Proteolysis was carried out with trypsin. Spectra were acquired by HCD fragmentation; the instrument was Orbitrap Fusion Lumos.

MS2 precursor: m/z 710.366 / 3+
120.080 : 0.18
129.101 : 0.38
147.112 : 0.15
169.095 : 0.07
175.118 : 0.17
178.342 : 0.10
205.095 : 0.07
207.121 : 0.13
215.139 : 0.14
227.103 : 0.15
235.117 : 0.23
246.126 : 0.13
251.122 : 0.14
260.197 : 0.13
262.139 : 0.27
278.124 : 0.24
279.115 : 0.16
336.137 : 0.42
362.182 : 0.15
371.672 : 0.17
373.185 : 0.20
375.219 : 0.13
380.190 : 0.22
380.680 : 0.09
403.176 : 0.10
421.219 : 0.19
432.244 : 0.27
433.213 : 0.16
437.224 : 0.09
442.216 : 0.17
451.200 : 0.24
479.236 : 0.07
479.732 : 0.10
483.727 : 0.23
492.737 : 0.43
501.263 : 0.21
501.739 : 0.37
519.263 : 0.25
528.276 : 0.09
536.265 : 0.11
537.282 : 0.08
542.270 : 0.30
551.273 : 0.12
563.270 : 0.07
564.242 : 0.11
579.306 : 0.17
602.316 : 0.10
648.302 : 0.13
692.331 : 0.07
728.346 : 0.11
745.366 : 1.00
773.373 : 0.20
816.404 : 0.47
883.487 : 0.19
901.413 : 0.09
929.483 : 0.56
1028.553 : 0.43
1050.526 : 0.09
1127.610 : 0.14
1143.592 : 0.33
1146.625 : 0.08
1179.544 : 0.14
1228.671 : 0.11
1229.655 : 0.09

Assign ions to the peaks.
int AP 169.095 | y1 175.118 | a2 215.139 | int PE 227.103 | b3-H2O 362.182 | y6²⁺ 373.185 | b3 380.190 | y3-NH3 403.176 | b4-H2O 433.213 | b8-H2O²⁺ 442.216 | int QGHQ 451.200 | b9-H2O²⁺ 492.737 | b9²⁺ 501.739 | y4 519.263 | b10-H2O²⁺ 542.270 | b10²⁺ 551.273 | y5 648.302 | y6-NH3 728.346 | y6 745.366 | b7 773.373 | y7 816.404 | b8 901.413 | y8 929.483 | y9 1028.553 | y10 1127.610 | y11 1228.671

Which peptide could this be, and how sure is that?
ELHAQGHQTVVLAPEVNMR (99%)